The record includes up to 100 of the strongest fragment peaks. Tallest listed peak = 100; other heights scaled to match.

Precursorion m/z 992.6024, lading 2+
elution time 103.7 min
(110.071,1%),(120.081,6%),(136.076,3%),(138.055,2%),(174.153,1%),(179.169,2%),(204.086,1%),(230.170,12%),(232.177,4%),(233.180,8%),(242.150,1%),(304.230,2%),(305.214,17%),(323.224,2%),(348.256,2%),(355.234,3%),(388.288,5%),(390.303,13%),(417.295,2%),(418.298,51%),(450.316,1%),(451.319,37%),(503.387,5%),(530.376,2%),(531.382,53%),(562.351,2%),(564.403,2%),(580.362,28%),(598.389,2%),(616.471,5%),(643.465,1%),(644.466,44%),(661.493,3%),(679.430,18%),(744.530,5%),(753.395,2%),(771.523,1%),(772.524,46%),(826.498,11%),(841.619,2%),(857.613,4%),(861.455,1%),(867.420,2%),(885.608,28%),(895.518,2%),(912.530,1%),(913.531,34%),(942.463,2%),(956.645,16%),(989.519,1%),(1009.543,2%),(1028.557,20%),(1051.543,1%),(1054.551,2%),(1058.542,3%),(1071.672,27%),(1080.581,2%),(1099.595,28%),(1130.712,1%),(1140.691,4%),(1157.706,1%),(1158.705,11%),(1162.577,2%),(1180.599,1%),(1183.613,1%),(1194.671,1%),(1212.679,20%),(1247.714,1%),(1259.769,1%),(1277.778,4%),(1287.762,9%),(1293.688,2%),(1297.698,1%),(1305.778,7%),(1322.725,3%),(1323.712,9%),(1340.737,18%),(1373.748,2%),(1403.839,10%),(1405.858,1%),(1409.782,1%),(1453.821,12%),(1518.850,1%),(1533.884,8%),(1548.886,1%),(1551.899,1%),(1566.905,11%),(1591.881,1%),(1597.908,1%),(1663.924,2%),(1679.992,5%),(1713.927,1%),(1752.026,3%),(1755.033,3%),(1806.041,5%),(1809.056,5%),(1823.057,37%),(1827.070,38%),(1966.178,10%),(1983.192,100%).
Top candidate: [+304.2071]-LLIQLADSFVEK[+304.2071]
Certainty: 0.99
Elemental formula: C80[13C]14H156N16[15N]4O25; Theoretical neutral mass: 1983.1902 Da; Precursor mass error: +0.0 ppm; Matched intensity: 66%; Backbone bonds with an ion: 11 of 11; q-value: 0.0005; Protein match: Kalirin (Kalrn, P97924); Precursor neutral mass: 1983.190 Da; Order not shown by the fragments: none
Labelled peaks: 120.081 [imm. F]; 242.150 [internal IQ]; 305.214 [intact tag]; 355.234 [internal LIQ]; 390.303 [a1]; 418.298 [b1]; 451.319 [y1]; 503.387 [a2]; 531.382 [b2]; 562.351 [y2-H2O]; 580.362 [y2]; 616.471 [a3]; 644.466 [b3]; 679.430 [y3]; 744.530 [a4]; 772.524 [b4]; 826.498 [y4]; 857.613 [a5]; 885.608 [b5]; 895.518 [y5-H2O]; 913.531 [y5]; 956.645 [b6]; 1028.557 [y6]; 1071.672 [b7]; 1099.595 [y7]; 1130.712 [a8]; 1140.691 [b8-H2O]; 1158.705 [b8]; 1194.671 [y8-H2O]; 1212.679 [y8]; 1277.778 [a9]; 1287.762 [b9-H2O]; 1305.778 [b9]; 1322.725 [y9-H2O]; 1323.712 [y9-NH3]; 1340.737 [y9]; 1453.821 [y10]; 1533.884 [b11]; 1548.886 [y11-H2O]; 1566.905 [y11]

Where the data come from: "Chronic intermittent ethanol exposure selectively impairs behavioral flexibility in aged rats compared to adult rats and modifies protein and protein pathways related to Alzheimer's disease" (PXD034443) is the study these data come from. Source species: Rattus norvegicus. The sample: material: hippocampus; time: aged (70 weeks old at start); tmt mix: ethanol gavage and water gavage rats; fraction: 19. Proteolytic enzyme: trypsin. Which instrument? Q Exactive HF.